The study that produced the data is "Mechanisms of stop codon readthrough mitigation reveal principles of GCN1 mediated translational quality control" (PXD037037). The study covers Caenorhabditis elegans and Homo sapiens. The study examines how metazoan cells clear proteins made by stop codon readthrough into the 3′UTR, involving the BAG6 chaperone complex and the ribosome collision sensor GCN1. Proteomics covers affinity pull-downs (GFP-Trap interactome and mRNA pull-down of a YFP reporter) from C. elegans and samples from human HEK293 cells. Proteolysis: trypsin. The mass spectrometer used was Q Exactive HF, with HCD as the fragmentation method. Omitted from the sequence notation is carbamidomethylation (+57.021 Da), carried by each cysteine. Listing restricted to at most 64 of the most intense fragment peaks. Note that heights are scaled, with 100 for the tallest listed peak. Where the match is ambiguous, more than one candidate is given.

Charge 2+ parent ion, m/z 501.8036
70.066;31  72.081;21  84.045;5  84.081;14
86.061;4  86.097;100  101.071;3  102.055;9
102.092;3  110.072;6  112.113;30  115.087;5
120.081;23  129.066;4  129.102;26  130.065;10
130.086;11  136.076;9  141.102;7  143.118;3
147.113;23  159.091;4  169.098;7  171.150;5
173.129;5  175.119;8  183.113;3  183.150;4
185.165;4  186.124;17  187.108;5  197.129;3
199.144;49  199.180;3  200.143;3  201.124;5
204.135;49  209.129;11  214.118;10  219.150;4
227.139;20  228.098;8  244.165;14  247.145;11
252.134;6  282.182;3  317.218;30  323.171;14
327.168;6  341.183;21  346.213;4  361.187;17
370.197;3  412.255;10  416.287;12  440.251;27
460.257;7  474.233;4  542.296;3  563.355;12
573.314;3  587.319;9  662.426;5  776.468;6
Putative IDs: {"(+26.02)-ISNVFVIGK": "90%"}
Mods: an acetaldehyde adduct on the N-terminus
Species: Caenorhabditis elegans
Order taken from the database: I1-S2
Marked peaks: 147.113 [y1], 204.135 [y2], 317.218 [y3], 416.287 [y4], 563.355 [y5], 282.182 [y5(2+)], 662.426 [y6], 776.468 [y7], 227.139 [b2], 341.183 [b3], 440.251 [b4], 587.319 [b5], 129.102 [y1-H2O], 130.086 [y1-NH3], 186.124 [y2-H2O], 187.108 [y2-NH3], 209.129 [b2-H2O], 323.171 [b3-H2O], 112.113 [a1], 199.144 [a2], 412.255 [a4], 214.118 [int NV], 219.150 [int VF-CO], 247.145 [int VF], 346.213 [int VFV], 361.187 [int NVF], 460.257 [int NVFV], 72.081 [immonium V], 84.081 [immonium K-NH3], 86.097 [immonium L/I], 120.081 [immonium F]